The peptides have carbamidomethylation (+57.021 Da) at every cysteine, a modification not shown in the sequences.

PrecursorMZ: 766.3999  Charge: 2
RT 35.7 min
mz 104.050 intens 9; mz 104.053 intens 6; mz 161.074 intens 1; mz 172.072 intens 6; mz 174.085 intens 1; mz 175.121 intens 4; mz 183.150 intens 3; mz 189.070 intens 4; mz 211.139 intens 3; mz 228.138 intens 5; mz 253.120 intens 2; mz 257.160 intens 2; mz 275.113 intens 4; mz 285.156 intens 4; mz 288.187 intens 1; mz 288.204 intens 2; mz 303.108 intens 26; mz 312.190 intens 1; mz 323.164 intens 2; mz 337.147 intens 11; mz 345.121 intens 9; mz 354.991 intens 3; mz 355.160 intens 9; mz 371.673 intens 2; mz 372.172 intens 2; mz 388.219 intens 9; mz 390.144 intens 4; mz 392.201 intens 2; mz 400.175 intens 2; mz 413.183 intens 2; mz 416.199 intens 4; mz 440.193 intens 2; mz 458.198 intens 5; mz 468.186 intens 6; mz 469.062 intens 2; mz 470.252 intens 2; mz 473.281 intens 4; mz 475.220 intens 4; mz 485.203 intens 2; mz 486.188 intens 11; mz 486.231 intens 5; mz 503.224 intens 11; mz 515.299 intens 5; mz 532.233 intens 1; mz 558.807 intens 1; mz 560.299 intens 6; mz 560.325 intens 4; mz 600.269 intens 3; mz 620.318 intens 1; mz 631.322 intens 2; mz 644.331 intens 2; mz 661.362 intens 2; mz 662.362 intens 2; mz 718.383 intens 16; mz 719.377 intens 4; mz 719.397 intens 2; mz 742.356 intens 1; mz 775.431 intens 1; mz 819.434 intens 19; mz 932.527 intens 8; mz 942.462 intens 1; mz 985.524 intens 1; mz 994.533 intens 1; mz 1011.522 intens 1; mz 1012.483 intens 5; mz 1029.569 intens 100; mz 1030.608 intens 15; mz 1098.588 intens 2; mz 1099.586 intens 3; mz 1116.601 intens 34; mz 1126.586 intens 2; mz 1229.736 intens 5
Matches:
#1 MGNLSPLTGTSGQIR: confident
Modifications: none | Chemical formula: C63H110N20O22S | Precursor mass error: +1.8 ppm | Explained intensity: 64%
Explained peaks: 175.121 [y_1] | 288.204 [y_2] | 473.281 [y_4] | 560.325 [y_5] | 661.362 [y_6] | 718.383 [y_7] | 819.434 [y_8] | 932.527 [y_9] | 1029.569 [y_10] | 515.299 [y_10++] | 1116.601 [y_11] | 558.807 [y_11++] | 189.070 [b_2] | 303.108 [b_3] | 416.199 [b_4] | 503.224 [b_5] | 600.269 [b_6] | 644.331 [y_6-NH3] | 1098.588 [y_11-H2O] | 1099.586 [y_11-NH3] | 161.074 [a_2] | 275.113 [a_3] | 172.072 [GN internal] | 228.138 [NL internal] | 285.156 [GNL internal] | 312.190 [PLT internal] | 104.053 [imm M] | 719.377 [y_7 13C] | 719.397 [y_7 13C]

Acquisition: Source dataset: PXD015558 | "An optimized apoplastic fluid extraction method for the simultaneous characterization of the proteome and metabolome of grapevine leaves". Organism(s): Vitis vinifera. Conditions of this sample: material: leaf apoplastic fluid; extract: apoplastic proteins, methanol/ammonium acetate precipitated, in-gel trypsin digest. The enzyme used for digestion was trypsin. Analysis was carried out on TripleTOF 6600.